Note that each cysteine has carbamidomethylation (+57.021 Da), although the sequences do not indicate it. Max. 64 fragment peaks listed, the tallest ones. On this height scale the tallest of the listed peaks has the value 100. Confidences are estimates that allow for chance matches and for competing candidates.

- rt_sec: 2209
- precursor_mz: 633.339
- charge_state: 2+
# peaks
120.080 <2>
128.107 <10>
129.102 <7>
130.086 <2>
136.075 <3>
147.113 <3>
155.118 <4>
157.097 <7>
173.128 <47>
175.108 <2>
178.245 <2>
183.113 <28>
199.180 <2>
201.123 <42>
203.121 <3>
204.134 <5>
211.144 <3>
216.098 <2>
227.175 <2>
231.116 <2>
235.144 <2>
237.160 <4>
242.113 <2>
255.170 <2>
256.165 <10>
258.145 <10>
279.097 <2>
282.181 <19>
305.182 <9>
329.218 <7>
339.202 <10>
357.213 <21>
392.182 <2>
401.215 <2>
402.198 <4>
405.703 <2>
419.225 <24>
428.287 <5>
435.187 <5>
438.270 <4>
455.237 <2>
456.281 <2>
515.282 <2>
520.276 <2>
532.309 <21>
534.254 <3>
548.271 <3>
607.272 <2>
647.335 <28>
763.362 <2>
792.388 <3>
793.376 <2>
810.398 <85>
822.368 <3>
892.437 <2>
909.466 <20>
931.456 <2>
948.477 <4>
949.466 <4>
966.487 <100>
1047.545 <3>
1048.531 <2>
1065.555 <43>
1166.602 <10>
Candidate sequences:
1) VTVGVYDINTGK - 0.99
Molecular formula: C56H92N14O19; Bond coverage: 11 of 11; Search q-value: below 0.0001; Neutral mass: 1264.663 Da
Fragment matches:
ion	m/z
y1	147.113
y2	204.134
y3	305.182
y4	419.225
y5	532.309
y6	647.335
y7	810.398
y7++	405.703
y8	909.466
y8++	455.237
y9	966.487
y10	1065.555
y11	1166.602
b2	201.123
b4	357.213
b5	456.281
y1-H2O	129.102
y1-NH3	130.086
y4-H2O	401.215
y4-NH3	402.198
y5-NH3	515.282
y7-H2O	792.388
y7-NH3	793.376
y8-NH3	892.437
y9-H2O	948.477
y9-NH3	949.466
y10-H2O	1047.545
y10-NH3	1048.531
b2-H2O	183.113
b3-H2O	282.181
b4-H2O	339.202
b5-H2O	438.270
a2	173.128
a4	329.218
a5	428.287
int(VG)	157.097
int(NT)	216.098
int(VGV)	256.165
int(TVG)	258.145
int(YD)	279.097
int(YDI)	392.182
int(GVYD)	435.187
imm(Y)	136.075

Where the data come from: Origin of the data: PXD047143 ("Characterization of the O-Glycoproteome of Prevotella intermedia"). Source organism: Prevotella intermedia ATCC 25611 = DSM 20706. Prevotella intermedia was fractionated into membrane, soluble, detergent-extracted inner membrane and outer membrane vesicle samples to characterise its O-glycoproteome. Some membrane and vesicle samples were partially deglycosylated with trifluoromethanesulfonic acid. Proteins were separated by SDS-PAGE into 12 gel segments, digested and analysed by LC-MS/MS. Conditions of this sample: strain: ATCC 25611. Proteins were cut into peptides with trypsin. The experiment used Orbitrap Fusion Lumos as its mass spectrometer.